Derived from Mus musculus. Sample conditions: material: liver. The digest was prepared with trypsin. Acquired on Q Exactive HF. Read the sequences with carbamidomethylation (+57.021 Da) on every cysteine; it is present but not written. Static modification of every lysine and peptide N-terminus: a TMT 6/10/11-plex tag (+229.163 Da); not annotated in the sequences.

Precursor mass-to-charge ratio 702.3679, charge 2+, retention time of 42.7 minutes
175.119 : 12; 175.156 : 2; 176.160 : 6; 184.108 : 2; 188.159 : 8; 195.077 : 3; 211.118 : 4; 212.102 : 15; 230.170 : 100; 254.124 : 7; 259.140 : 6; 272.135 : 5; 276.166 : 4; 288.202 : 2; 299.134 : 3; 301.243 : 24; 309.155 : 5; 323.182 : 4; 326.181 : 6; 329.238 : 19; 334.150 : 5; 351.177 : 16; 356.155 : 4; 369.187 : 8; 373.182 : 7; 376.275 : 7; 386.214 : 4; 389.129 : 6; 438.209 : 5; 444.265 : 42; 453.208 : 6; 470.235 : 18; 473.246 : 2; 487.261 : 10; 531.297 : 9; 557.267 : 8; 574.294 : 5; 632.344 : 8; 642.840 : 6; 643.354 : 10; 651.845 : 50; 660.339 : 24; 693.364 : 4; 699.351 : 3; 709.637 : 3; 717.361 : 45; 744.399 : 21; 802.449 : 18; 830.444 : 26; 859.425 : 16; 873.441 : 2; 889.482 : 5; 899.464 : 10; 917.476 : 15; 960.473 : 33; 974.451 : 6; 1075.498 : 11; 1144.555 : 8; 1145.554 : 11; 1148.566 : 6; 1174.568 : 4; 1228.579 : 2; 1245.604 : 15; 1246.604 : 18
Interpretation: VDSEGISPNRT
Probability correct: 99%
Modified residues: only the fixed ones | Monoisotopic mass: 1402.7255 Da | Cleavages seen: 9 of 10 | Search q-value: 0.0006 | Protein: Peroxisomal multifunctional enzyme type 2 (Hsd17b4, P51660) | Termini: one end was not made by the enzyme
Fragment annotation: 184.11: int. PN-CO, 212.10: int. PN, 230.17: intact tag, 259.14: y2-NH3, 276.17: y2, 299.13: int. SPN, 301.24: a1, 329.24: b1, 373.18: y3-NH3, 389.13: int. DSEG, 444.27: b2, 470.24: y4-NH3, 487.26: y4, 531.30: b3, 557.27: y5-NH3, 574.29: y5, 632.34: a4, 642.84: b10^2+, 660.34: b4, 693.36: precursor-H2O^2+, 699.35: b5-H2O, 717.36: b5, 744.40: y7, 802.45: a6, 830.44: b6, 873.44: y8, 889.48: a7, 899.46: b7-H2O, 917.48: b7, 960.47: y9, 1075.50: y10